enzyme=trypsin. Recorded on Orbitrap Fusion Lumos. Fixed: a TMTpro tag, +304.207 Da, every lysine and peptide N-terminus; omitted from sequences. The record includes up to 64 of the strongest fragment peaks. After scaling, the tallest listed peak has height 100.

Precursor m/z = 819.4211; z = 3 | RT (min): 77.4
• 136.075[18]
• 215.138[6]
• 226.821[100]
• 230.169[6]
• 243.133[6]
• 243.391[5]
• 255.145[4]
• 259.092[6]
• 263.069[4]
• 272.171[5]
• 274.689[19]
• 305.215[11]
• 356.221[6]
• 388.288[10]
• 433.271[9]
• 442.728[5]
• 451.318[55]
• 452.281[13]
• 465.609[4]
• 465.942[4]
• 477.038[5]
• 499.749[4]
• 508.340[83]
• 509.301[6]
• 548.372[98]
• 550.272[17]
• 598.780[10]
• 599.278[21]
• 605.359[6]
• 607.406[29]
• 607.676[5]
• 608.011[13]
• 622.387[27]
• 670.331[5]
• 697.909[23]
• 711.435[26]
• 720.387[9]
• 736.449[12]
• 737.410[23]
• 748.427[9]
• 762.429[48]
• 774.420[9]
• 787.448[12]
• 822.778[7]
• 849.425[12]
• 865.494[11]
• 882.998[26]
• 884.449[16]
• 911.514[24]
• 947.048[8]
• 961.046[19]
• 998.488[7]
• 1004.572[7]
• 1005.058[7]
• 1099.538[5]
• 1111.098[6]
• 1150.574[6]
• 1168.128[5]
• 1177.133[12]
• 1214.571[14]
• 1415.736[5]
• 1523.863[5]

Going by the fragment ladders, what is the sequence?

The uncharged mass of the precursor at m/z 819.4211 (3+) is 2455.241 Da.

The y series goes from the C-terminus, and its starting value is water plus a proton (19.018):
y1 451.318: +432.300 = K(+304.21)
y2 508.340: +57.022 = G
y3 607.406: +99.066 = V
y4 736.449: +129.043 = E
y5 865.494: +129.045 = E
Final y -> MH+: 1590.75 = unidentified residues

With a proton (1.007) as the starting point, the b ladder from the N-terminus reads:
b1 452.281: +451.274 = F with the terminal +304.21
b2 509.301: +57.020 = G
b3 622.387: +113.086 = L/I
b4 737.410: +115.023 = D
b5 884.449: +147.039 = M(+15.99)
b6 998.488: +114.039 = N
b7 1099.538: +101.050 = T
b8 1214.571: +115.033 = D

The complement of y 865.494 lies 377.19 from b 1214.571: unidentified residues

Putting the steps together: FGLDM[Oxidation]NTD(377.19 Da)EEVGK. This is not a full sequence. L is written for L/I.

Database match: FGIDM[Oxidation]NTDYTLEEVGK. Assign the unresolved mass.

The gap of 377.19 is YTL, calculated 377.195.
Its calculated mass is 2455.244 Da, and the precursor gives 2455.241.

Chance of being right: 99%
Ion assignments:
y(2)	508.340
y(1)	451.318
y(3)	607.406
b(3)	622.387
b(4)	737.410
immonium Y	136.075
b(5)	884.449
b(8)	1214.571
b(1)	452.281
y(4)	736.449
y(5)	865.494
whole tag	305.215
b(6)	998.488
b(2)	509.301
b(7)	1099.538
Further peaks fit a co-eluting peptide: QATDELKEIQGVSTENLVYPK, 4+, precursor 819.47. Ions: y(2) 548.372, b(3) 605.359, y(3) 711.435, b(4) 720.387, b(5) 849.425